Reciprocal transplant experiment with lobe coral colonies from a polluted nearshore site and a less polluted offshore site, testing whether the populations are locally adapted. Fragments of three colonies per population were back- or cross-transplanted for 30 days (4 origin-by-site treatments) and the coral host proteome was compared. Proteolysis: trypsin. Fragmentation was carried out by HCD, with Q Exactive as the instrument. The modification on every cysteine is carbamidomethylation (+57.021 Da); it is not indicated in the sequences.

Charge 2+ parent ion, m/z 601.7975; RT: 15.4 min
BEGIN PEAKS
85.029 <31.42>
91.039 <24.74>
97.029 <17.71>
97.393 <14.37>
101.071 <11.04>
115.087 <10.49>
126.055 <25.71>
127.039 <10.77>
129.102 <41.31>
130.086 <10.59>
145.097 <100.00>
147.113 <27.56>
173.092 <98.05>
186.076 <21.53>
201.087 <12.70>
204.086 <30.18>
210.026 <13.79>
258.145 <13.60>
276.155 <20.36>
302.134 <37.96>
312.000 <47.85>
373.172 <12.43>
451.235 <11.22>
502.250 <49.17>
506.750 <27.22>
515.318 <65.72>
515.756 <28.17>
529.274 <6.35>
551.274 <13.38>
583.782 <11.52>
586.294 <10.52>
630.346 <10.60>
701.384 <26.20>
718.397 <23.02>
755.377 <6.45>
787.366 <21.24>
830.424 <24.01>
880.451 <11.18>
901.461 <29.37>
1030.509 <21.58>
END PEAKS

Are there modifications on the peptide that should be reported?
None to report.

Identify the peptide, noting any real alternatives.
1. TAEAEAKPEEK - confident, 99%

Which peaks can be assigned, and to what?
129.102	y1-H2O
130.086	y1-NH3
145.097	a2
147.113	y1
173.092	b2
201.087	AE internal
258.145	y2-H2O
276.155	y2
302.134	b3
373.172	b4
451.235	y8++
502.250	y4
506.750	y9-H2O++
515.756	y9++
551.274	y10++
630.346	y5
701.384	y6
830.424	y7
901.461	y8
1030.509	y9

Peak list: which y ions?
y1, y2, y4, y5, y6, y7, y8, y9 and y10.

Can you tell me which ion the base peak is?
Identity of m/z 145.097: a2 - the first 2 residues (TA), charge 1+, minus CO.

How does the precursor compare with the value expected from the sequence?
By calculation the m/z is 601.7986, which means an error of -1.8 ppm.

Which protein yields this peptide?
Enoyl reductase (ER) domain-containing protein (PLOB_00011468, A0ABN8QZ56), residues 401 to 411.